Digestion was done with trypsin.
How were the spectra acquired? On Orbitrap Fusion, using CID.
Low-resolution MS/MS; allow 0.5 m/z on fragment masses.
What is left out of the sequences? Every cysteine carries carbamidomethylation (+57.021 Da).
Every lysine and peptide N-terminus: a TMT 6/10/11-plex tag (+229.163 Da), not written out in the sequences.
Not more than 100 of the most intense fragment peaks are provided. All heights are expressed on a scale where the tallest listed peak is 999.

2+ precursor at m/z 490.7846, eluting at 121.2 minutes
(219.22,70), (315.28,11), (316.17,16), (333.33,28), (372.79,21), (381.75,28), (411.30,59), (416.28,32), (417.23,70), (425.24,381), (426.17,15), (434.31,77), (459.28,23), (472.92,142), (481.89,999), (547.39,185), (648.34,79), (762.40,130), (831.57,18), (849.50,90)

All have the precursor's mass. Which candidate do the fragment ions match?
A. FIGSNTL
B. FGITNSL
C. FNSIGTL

B. Matched b and y fragment ions: 3 for A, 7 for B and 1 for C.

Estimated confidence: secure
Explained peaks:
ion	m/z
y2	219.22
y3-H2O	315.28
y3-NH3	316.17
y3	333.33
y4-NH3	417.23
prec-H2O++	481.89
y5 or b3	547.39
b4	648.34
b5	762.40
b6-H2O	831.57
b6	849.50